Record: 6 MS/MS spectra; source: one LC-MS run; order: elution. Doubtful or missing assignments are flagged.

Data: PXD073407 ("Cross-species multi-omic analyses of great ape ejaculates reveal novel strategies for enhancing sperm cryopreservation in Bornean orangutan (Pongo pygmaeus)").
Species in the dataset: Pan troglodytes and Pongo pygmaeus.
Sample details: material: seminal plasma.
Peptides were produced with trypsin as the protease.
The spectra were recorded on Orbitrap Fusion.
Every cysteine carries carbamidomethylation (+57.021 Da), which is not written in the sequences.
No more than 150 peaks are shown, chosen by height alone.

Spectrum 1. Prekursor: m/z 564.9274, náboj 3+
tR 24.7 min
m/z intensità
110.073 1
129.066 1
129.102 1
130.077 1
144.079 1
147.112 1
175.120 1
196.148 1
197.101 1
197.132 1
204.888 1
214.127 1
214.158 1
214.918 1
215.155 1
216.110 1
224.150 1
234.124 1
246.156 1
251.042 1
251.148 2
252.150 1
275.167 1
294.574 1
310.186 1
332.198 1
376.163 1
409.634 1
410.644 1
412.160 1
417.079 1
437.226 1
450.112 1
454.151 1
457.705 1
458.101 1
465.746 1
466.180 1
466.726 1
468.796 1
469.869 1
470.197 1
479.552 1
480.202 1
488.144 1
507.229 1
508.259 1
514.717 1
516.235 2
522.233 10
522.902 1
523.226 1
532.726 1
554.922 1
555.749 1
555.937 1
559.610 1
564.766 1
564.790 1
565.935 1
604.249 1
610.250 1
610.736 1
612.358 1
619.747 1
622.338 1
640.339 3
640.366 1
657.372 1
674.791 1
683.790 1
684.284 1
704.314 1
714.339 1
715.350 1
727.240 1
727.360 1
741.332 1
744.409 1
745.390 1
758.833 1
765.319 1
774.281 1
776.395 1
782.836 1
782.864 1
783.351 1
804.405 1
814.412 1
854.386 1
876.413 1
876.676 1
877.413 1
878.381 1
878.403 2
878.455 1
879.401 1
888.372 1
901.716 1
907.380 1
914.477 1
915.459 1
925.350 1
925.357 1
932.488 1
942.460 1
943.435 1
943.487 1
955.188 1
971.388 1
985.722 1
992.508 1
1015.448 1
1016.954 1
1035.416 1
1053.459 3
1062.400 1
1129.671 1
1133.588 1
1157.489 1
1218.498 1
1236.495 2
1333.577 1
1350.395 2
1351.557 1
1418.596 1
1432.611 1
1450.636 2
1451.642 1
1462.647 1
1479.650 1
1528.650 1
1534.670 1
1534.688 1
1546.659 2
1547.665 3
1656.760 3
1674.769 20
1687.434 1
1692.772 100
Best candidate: no peptide assigned
Precursor neutral mass: 1691.760 Da

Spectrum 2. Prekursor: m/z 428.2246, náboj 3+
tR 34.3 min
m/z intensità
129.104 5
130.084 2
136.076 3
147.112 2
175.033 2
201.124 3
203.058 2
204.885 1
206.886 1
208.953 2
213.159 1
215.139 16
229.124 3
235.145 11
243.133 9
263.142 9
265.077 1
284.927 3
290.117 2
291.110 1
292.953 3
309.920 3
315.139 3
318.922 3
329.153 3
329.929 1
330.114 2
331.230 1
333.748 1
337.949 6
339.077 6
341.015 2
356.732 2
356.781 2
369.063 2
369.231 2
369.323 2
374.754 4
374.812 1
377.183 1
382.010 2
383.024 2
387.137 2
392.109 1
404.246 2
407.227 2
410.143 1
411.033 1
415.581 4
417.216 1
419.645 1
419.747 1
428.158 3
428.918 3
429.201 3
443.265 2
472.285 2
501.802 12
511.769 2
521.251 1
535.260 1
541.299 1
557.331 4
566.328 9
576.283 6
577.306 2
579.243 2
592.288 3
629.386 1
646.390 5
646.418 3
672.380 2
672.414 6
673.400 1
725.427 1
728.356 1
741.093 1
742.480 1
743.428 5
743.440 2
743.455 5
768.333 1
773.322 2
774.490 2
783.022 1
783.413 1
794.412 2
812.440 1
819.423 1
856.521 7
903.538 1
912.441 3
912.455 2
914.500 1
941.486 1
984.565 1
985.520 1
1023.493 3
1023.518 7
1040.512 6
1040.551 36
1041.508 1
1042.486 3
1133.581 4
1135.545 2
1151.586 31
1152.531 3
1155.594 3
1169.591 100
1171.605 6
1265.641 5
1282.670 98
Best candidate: IEVEKPFAIAK with a calcium ion in place of two protons (+37.947 Da) (unlocalised), probability 0.80; other, probability 0.20
Precursor neutral mass: 1281.652 Da
Assignments: 1169.591 y10+; 1282.670 prec+; 1040.551 y9+; 1151.586 y10-H2O+; 215.139 a2+; 243.133 b2+; 1023.518 y9-NH3+; 576.283 y10-H2O++; 646.390 y6+; 201.124 y2-NH3+; 511.769 y9-H2O++; 147.112 y1+; 774.490 y7+; 130.084 y1-NH3+; 331.230 y3+; 941.486 y8+

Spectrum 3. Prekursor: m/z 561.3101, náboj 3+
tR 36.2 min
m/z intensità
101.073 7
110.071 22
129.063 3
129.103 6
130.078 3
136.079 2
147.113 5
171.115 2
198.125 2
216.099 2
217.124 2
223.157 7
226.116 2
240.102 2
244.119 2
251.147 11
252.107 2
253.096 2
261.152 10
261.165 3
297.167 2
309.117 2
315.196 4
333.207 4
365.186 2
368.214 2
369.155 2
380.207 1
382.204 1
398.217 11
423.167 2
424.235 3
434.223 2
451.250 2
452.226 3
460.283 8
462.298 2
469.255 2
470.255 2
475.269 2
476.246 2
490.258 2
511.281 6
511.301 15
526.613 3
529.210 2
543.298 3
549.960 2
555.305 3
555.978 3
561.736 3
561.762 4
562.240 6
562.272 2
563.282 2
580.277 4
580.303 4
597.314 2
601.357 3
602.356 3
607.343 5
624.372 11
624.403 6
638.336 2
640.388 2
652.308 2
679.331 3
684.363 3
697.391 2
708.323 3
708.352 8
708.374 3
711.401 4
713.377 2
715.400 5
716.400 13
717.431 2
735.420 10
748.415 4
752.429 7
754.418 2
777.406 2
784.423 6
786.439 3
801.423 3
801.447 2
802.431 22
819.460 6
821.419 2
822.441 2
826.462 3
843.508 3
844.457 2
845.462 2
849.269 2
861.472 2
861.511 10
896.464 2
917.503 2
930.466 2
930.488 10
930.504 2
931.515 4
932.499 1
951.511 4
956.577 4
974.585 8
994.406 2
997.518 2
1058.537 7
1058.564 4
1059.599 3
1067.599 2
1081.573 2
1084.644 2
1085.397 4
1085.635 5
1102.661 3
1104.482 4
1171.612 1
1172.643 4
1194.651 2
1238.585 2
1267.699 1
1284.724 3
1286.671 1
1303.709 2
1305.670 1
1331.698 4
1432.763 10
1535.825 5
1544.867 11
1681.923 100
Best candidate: none found
Precursor neutral mass: 1680.908 Da

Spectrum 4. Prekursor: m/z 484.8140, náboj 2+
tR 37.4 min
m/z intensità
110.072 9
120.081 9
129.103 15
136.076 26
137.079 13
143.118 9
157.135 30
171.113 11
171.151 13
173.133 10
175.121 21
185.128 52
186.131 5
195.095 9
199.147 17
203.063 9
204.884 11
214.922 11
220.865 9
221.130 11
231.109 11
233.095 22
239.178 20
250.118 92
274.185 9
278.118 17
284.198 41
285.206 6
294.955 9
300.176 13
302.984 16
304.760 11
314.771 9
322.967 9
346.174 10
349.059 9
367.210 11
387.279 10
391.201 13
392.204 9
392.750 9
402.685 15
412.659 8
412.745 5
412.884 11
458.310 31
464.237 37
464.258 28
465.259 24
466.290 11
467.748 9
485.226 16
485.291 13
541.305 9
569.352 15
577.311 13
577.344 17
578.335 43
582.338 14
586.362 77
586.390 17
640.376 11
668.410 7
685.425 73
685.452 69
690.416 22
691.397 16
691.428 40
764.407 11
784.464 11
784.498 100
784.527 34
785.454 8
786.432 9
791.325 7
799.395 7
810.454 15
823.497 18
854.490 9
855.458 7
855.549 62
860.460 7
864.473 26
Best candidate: IAVVQAIVR, probability 0.99
Error: -4.5 ppm; Precursor neutral mass: 967.613 Da; Order not shown by the fragments: none
Assignments: 784.498 y7+; 586.362 y5+; 685.425 y6+; 855.549 y8+; 185.128 b2+; 284.198 b3+; 458.310 y4+; 157.135 a2+; 175.121 y1+; 387.279 y3+; 392.750 y7++; 274.185 y2+; 668.410 y6-NH3+; 186.131 b2+ M+1

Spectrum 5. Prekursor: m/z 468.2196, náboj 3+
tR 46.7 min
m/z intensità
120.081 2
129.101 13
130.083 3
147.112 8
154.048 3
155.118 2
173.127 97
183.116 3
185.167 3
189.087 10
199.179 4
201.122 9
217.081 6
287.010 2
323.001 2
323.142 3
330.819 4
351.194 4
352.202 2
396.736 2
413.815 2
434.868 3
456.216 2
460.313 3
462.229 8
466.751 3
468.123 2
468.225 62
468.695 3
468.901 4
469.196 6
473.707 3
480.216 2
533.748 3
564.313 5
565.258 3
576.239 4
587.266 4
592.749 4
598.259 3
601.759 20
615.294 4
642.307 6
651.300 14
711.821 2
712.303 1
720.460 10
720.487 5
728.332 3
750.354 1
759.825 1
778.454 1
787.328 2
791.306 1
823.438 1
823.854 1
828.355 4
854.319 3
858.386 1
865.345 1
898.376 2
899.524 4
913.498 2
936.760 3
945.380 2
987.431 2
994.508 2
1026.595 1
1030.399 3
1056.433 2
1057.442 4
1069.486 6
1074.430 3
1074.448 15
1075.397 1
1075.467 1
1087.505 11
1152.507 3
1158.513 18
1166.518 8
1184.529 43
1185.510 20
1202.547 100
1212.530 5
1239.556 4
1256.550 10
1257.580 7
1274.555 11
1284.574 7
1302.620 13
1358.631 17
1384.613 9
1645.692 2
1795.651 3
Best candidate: no confident match
Precursor neutral mass: 1401.637 Da

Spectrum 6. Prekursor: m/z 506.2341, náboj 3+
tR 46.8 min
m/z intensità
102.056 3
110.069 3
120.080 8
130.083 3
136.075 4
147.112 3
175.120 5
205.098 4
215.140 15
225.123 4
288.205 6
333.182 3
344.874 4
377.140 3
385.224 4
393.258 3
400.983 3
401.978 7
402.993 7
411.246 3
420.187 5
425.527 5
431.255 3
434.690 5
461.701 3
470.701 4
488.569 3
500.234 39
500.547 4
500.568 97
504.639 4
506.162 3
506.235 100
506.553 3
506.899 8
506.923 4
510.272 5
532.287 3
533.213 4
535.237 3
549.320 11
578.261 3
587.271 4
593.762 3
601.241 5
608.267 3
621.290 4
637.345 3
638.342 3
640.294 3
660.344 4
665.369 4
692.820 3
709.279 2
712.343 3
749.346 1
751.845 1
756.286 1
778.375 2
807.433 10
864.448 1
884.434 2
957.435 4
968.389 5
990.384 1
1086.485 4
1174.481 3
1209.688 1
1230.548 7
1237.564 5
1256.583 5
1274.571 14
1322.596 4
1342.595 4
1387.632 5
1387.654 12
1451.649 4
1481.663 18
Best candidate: ELTSELQENFIR plus a calcium ion in place of two protons (+37.947 Da), site not determined, probability 0.90
Precursor neutral mass: 1515.680 Da
Assignments: 506.235 prec+++; 500.568 prec-NH3+++; 500.234 prec-H2O+++; 215.140 a2+; 1274.571 y10+; 1387.654 y11+; 549.320 y4+; 120.080 imm. F; 288.205 y2+; 1256.583 y10-H2O+; 175.120 y1+; 968.389 b8+; 425.527 y10+++; 1342.595 b11+; 957.435 y7+; 225.123 b2-H2O+; 587.271 y9++; 1086.485 y8+; 532.287 y4-NH3+; 578.261 y9-H2O++; 102.056 a1+; 535.237 y8-NH3++